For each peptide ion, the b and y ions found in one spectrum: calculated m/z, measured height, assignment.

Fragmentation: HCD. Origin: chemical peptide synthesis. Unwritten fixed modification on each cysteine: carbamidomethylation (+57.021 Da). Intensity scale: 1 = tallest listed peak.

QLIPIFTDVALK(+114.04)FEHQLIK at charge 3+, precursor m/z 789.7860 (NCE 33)
(147.113, 0.260) [y1]
(242.150, 0.800) [b2]
(260.197, 0.160) [y2]
(355.234, 0.530) [b3]
(501.340, 0.090) [y4]
(635.369, 0.080) [y9 2+]
(638.398, 0.160) [y5]
(670.888, 0.090) [y10 2+]
(720.422, 0.060) [y11 2+]
(767.441, 0.150) [y6]
(828.459, 0.190) [y13 2+]
(901.994, 0.490) [y14 2+]
(914.509, 0.370) [y7]
(934.009, 0.070) [b15 2+]
(958.536, 0.110) [y15 2+]
(1007.062, 1.000) [y16 2+]
(1063.604, 0.140) [y17 2+]
(1156.647, 0.260) [y8]
(1269.731, 0.200) [y9]
(1340.769, 0.340) [y10]
(1439.837, 0.100) [y11]
(1554.864, 0.110) [y12]

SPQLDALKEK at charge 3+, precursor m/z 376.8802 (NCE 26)
(147.113, 0.450) [y1]
(185.092, 0.400) [b2]
(259.171, 0.150) [y4 2+]
(276.155, 0.400) [y2]
(294.689, 0.800) [y5 2+]
(313.151, 0.100) [b3]
(352.203, 0.300) [y6 2+]
(404.250, 0.900) [y3]
(408.745, 0.450) [y7 2+]
(426.235, 0.100) [b4]
(472.774, 0.400) [y8 2+]
(517.334, 0.450) [y4]
(521.301, 1.000) [y9 2+]
(541.262, 0.150) [b5]
(588.372, 0.450) [y5]
(612.299, 0.100) [b6]
(703.398, 0.600) [y6]
(816.483, 0.400) [y7]
(944.541, 0.100) [y8]

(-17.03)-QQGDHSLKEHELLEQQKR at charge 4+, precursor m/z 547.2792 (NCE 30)
(152.111, 0.040) [y2 2+]
(175.119, 0.480) [y1]
(216.140, 0.090) [y3 2+]
(240.098, 0.720) [b2]
(280.169, 0.340) [y4 2+]
(297.119, 0.140) [b3]
(303.214, 0.390) [y2]
(344.690, 0.170) [y5 2+]
(394.219, 0.780) [y9 3+]
(401.233, 0.360) [y6 2+]
(412.146, 0.090) [b4]
(424.858, 0.270) [b11 3+]
(431.272, 0.710) [y3]
(437.233, 0.260) [y10 3+]
(457.775, 0.540) [y7 2+]
(462.553, 0.360) [b12 3+]
(479.932, 0.210) [y11 3+]
(500.248, 0.160) [b13 3+]
(503.733, 0.280) [b9 2+]
(517.626, 0.240) [y12 3+]
(522.296, 0.720) [y8 2+]
(546.637, 0.810) [y13 3+]
(549.205, 0.350) [b5]
(559.331, 0.930) [y4]
(572.263, 0.740) [b10 2+]
(585.948, 0.110) [b15 3+]
(590.825, 0.740) [y9 2+]
(592.323, 0.970) [y14 3+]
(630.666, 0.110) [y15 3+]
(636.237, 0.290) [b6]
(636.784, 1.000) [b11 2+]
(649.673, 0.890) [y16 3+]
(655.347, 0.380) [y10 2+]
(688.374, 0.750) [y5]
(693.326, 1.000) [b12 2+]
(719.394, 0.170) [y11 2+]
(749.321, 0.300) [b7]
(749.868, 0.480) [b13 2+]
(801.458, 0.340) [y6]
(814.389, 0.520) [b14 2+]
(819.452, 0.100) [y13 2+]
(877.416, 0.130) [b8]
(878.418, 0.150) [b15 2+]
(914.542, 0.140) [y7]
(1006.459, 0.060) [b9]
(1043.584, 0.050) [y8]

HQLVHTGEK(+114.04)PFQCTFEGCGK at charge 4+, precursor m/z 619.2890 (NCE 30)
(147.113, 0.230) [y1]
(204.134, 0.300) [y2]
(266.125, 0.400) [b2]
(308.172, 0.300) [b5 2+]
(349.152, 0.060) [y6 2+]
(358.696, 0.180) [b6 2+]
(364.165, 0.280) [y3]
(379.209, 0.210) [b3]
(382.200, 0.070) [b9 3+]
(387.206, 0.040) [b7 2+]
(414.551, 0.030) [b10 3+]
(421.186, 1.000) [y4]
(451.728, 0.290) [b8 2+]
(463.574, 0.240) [b11 3+]
(478.277, 0.550) [b4]
(479.691, 0.040) [y8 2+]
(506.260, 0.200) [b12 3+]
(550.229, 0.820) [y5]
(572.797, 0.440) [b9 2+]
(615.336, 0.310) [b5]
(621.323, 0.100) [b10 2+]
(665.781, 0.060) [y11 2+]
(694.857, 0.200) [b11 2+]
(697.297, 0.970) [y6]
(699.316, 0.040) [y17 3+]
(716.384, 0.090) [b6]
(758.886, 0.160) [b12 2+]
(773.405, 0.040) [b7]
(798.345, 0.720) [y7]
(902.448, 0.230) [b8]
(958.376, 0.600) [y8]
(1086.434, 0.080) [y9]
(1144.586, 0.090) [b9]

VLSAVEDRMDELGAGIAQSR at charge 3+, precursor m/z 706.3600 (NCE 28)
(175.119, 0.010) [y1]
(213.160, 0.180) [b2]
(262.151, 0.020) [y2]
(300.192, 0.040) [b3]
(371.229, 0.030) [b4]
(390.210, 0.040) [y3]
(436.751, 0.010) [y9 2+]
(461.247, 0.160) [y4]
(470.297, 0.020) [b5]
(558.771, 0.020) [b10 2+]
(574.331, 0.050) [y5]
(623.293, 0.050) [b11 2+]
(631.352, 0.240) [y6]
(702.389, 0.100) [y7]
(708.345, 0.030) [b13 2+]
(759.411, 0.250) [y8]
(759.870, 0.050) [y14 2+]
(772.375, 0.010) [b15 2+]
(824.391, 0.190) [y15 2+]
(872.495, 0.040) [y9]
(873.926, 0.160) [y16 2+]
(909.444, 0.120) [y17 2+]
(952.960, 1.000) [y18 2+]
(1001.537, 0.030) [y10]
(1009.502, 0.080) [y19 2+]
(1116.535, 0.020) [b10]
(1245.578, 0.070) [b11]
(1358.662, 0.020) [b12]

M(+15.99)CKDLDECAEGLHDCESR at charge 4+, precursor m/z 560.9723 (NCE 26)
(262.151, 0.090) [y2]
(308.073, 0.030) [b2]
(332.643, 0.010) [b5 2+]
(390.157, 0.220) [b6 2+]
(391.837, 0.030) [y10 3+]
(402.159, 0.090) [y6 2+]
(445.180, 0.190) [y11 3+]
(454.678, 0.150) [b7 2+]
(458.701, 0.040) [y7 2+]
(487.211, 0.270) [y8 2+]
(488.194, 0.060) [y12 3+]
(526.537, 0.040) [y13 3+]
(534.693, 0.090) [b8 2+]
(551.195, 0.080) [b4]
(551.733, 0.430) [y9 2+]
(570.212, 0.030) [b9 2+]
(587.251, 1.000) [y10 2+]
(645.272, 0.070) [y16 3+]
(664.279, 0.080) [b5]
(666.251, 0.080) [y5]
(667.267, 0.750) [y11 2+]
(698.616, 0.080) [y17 3+]
(731.788, 0.240) [y12 2+]
(779.306, 0.150) [b6]
(789.301, 0.100) [y13 2+]
(803.310, 0.100) [y6]
(908.349, 0.120) [b7]
(973.416, 0.030) [y8]

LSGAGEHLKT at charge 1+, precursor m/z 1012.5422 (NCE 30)
(248.160, 0.050) [y2]
(361.245, 0.020) [y3]
(498.303, 0.260) [y4]
(515.246, 0.050) [b6]
(627.346, 0.040) [y5]
(652.305, 1.000) [b7]
(684.367, 0.090) [y6]
(755.405, 0.030) [y7]
(765.389, 0.860) [b8]
(812.426, 0.100) [y8]
(893.484, 0.490) [b9]
(899.458, 0.060) [y9]

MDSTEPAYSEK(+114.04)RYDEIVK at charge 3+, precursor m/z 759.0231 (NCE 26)
(147.113, 0.030) [y1]
(246.181, 0.030) [y2]
(247.075, 0.120) [b2]
(334.107, 0.040) [b3]
(359.265, 0.010) [y3]
(435.154, 0.020) [b4]
(488.308, 0.020) [y4]
(564.197, 0.030) [b5]
(690.859, 0.020) [y10 2+]
(807.910, 0.030) [y12 2+]
(856.436, 1.000) [y13 2+]
(920.957, 0.160) [y14 2+]
(971.481, 0.140) [y15 2+]
(1014.997, 0.360) [y16 2+]
(1072.511, 0.300) [y17 2+]